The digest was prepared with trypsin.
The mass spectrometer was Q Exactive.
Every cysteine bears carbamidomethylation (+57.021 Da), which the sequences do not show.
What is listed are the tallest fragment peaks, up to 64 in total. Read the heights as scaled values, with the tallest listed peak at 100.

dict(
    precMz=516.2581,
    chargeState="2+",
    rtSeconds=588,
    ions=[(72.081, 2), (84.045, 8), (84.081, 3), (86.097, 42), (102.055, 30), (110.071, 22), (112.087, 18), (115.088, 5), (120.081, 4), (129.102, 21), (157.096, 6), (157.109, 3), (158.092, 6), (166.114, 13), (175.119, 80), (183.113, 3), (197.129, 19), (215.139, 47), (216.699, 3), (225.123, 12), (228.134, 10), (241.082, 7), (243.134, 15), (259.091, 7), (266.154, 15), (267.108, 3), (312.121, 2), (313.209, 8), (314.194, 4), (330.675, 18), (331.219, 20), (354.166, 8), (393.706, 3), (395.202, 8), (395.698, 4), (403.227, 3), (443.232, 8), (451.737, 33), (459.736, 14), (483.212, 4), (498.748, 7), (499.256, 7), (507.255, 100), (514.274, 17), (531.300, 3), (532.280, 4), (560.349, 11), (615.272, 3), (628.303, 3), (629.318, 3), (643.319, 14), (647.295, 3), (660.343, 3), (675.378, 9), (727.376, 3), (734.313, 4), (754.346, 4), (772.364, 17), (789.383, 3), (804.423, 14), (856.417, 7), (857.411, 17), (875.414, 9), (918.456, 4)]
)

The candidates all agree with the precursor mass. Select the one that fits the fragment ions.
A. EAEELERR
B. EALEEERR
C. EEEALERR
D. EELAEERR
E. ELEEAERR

The answer is E. The b and y ions that match come to 4 for A, 4 for B, 5 for C, 7 for D and 9 for E.

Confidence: almost certain
Peaks accounted for:
  84.045 immonium E-H2O
  86.097 immonium L/I
  102.055 a1+
  112.087 immonium R-NH3
  157.109 y1-H2O+
  158.092 y1-NH3+
  175.119 y1+
  215.139 a2+
  225.123 b2-H2O+
  241.082 internal-EE-H2O
  243.134 b2+
  259.091 internal-EE
  266.154 y4++
  313.209 y2-H2O+
  314.194 y2-NH3+
  330.675 y5++
  331.219 y2+
  354.166 b3-H2O+
  443.232 y3-NH3+
  451.737 y7++
  483.212 b4-H2O+
  507.255 p-H2O++
  514.274 y4-NH3+
  531.300 y4+
  643.319 y5-NH3+
  660.343 y5+
  772.364 y6-NH3+
  789.383 y6+